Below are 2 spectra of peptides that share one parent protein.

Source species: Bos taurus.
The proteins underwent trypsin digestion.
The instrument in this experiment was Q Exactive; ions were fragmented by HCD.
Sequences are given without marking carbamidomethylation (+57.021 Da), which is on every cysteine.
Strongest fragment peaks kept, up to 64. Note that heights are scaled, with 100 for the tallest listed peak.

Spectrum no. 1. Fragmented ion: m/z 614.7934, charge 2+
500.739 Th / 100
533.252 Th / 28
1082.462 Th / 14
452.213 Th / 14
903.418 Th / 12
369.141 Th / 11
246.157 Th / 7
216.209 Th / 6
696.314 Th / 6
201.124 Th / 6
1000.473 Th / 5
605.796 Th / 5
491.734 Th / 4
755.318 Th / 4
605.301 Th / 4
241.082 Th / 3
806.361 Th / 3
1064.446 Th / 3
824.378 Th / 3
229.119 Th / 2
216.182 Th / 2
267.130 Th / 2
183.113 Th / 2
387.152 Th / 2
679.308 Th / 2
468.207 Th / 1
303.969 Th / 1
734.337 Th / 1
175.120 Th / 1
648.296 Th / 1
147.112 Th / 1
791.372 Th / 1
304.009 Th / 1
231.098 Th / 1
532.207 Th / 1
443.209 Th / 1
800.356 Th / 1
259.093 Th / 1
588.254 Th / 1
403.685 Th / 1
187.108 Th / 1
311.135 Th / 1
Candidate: EVPPGTDSAEAR (0.99)
Annotated peaks:
| m/z | ion |
|---|---|
| 175.120 | y1 |
| 246.157 | y2 |
| 648.296 | y6 |
| 806.361 | y8 |
| 403.685 | y8++ |
| 903.418 | y9 |
| 452.213 | y9++ |
| 1000.473 | y10 |
| 500.739 | y10++ |
| 229.119 | b2 |
| 696.314 | b7 |
| 443.209 | y9-H2O++ |
| 491.734 | y10-H2O++ |
| 201.124 | a2 |
| 605.796 | parent-H2O++ |
| 468.207 | internal PPGTD |

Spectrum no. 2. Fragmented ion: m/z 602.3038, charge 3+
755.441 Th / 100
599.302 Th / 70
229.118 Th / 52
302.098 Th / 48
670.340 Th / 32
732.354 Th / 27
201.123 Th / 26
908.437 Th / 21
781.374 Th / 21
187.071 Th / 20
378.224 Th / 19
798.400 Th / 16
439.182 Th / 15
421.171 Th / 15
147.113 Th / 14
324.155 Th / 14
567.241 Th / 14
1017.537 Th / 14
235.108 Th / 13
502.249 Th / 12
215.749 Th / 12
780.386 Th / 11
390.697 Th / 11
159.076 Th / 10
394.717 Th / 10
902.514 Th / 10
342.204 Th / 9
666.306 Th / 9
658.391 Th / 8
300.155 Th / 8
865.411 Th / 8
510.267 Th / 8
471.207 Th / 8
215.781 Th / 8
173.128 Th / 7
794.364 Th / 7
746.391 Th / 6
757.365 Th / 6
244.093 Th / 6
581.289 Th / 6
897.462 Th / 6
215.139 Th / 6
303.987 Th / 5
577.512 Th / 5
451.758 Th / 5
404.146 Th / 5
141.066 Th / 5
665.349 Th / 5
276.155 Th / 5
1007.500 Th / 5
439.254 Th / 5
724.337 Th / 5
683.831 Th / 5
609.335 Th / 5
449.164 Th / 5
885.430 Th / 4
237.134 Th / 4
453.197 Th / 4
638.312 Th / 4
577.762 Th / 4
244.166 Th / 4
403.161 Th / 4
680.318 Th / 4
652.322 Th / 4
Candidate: VELPPEDQVQAPPEEK (0.99)
Annotated peaks:
| m/z | ion |
|---|---|
| 147.113 | y1 |
| 276.155 | y2 |
| 502.249 | y4 |
| 599.302 | y5 |
| 300.155 | y5++ |
| 670.340 | y6 |
| 798.400 | y7 |
| 897.462 | y8 |
| 683.831 | y12++ |
| 732.354 | y13++ |
| 229.118 | b2 |
| 342.204 | b3 |
| 439.254 | b4 |
| 665.349 | b6 |
| 780.386 | b7 |
| 908.437 | b8 |
| 1007.500 | b9 |
| 581.289 | y5-H2O |
| 652.322 | y6-H2O |
| 781.374 | y7-NH3 |
| 390.697 | y7-H2O++ |
| 201.123 | a2 |
| 244.093 | internal DQ |
| 324.155 | internal PPE |
| 439.182 | internal PPED |
| 453.197 | internal PPEE |
| 567.241 | internal PPEDQ |
| 666.306 | internal PPEDQV |

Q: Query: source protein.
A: A-kinase anchoring protein 12 (AKAP12, A0A3Q1MSB2).